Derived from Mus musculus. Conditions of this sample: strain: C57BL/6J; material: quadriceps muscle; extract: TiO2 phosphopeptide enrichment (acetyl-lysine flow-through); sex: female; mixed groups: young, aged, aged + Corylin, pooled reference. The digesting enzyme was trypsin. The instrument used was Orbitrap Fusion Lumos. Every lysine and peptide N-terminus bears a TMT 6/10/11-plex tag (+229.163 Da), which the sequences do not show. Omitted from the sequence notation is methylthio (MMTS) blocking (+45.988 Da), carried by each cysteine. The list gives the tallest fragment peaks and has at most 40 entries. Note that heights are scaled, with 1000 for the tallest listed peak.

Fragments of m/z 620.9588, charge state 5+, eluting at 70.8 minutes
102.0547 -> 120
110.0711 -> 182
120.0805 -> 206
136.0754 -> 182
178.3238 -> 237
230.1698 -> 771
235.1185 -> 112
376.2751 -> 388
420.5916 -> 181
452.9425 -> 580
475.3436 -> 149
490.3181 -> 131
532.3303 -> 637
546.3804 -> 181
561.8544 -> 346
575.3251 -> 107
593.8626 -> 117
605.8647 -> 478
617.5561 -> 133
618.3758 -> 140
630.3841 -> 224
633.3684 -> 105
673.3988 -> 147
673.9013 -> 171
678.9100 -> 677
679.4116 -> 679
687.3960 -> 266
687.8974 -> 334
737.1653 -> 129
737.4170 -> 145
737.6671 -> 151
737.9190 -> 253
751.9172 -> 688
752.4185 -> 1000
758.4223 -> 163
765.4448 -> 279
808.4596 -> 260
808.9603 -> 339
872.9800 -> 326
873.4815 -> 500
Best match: TIFKDFYELEPHKFQNK
How sure: secure
Modifications: only the fixed ones | Molecular formula: C136[13C]16H230N28[15N]4O36 | Precursor mass error: +0.2 ppm | Matched intensity: 83% | Bonds covered: 12 of 16
Fragment assignments:
b(8)^2+i	752.4185
whole tag	230.1698
b(8)^2	751.9172
y(7)^2+i	679.4116
y(7)^2	678.9100
b(5)^2	532.3303
y(7)^3	452.9425
b(10)^2+i	873.4815
b(6)^2	605.8647
y(1)	376.2751
y(5)^2	561.8544
b(9)^2+i	808.9603
b(7)^2+i	687.8974
b(10)^2	872.9800
y(4)	765.4448
b(7)^2	687.3960
b(9)^2	808.4596
y(6)^2	630.3841
imm F	120.0805
imm H	110.0711
imm Y	136.0754
y(6)^3	420.5916
y(3)	618.3758
p-NH3^5	617.5561
y(2)	490.3181
imm E	102.0547
int(PH)	235.1185